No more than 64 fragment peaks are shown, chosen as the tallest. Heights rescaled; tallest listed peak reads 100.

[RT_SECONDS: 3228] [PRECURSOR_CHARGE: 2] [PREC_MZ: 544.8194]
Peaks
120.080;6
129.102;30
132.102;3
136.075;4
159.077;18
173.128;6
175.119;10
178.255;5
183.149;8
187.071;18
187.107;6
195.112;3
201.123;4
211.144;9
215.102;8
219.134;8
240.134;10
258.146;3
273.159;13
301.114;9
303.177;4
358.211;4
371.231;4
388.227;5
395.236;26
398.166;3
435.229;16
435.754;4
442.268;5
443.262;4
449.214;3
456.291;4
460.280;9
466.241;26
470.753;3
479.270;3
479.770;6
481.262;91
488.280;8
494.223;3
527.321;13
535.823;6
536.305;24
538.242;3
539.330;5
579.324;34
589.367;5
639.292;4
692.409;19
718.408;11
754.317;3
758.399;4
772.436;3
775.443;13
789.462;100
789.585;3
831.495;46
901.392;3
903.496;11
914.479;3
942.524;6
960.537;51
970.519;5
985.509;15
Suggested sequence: KELERLTSL 99%
Mass error: +0.5 ppm
Intensity explained: 23%
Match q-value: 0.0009
From protein: DnaJ homolog subfamily B member 14 (DNAJB14, Q8TBM8)
Location: 367-375
Protein's organism: Homo sapiens
Measured neutral mass: 1087.624 Da
Fragment annotation:
132.102 → y1
219.134 → y2
589.367 → y5
718.408 → y6
831.495 → y7
960.537 → y8
258.146 → b2
371.231 → b3
435.754 → b7^2+
479.270 → b8^2+
201.123 → y2-H2O
942.524 → y8-H2O
240.134 → b2-H2O
470.753 → b8-NH3^2+
536.305 → p-NH3^2+

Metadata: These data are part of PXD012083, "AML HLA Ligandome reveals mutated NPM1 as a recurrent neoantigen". The sample was obtained from Homo sapiens. Sample details: clinical group: acute myeloid leukemia; extract: HLA-bound peptides (immunoprecipitation). The spectra come from peptides that were not subjected to protease digestion. Which fragmentation method? HCD.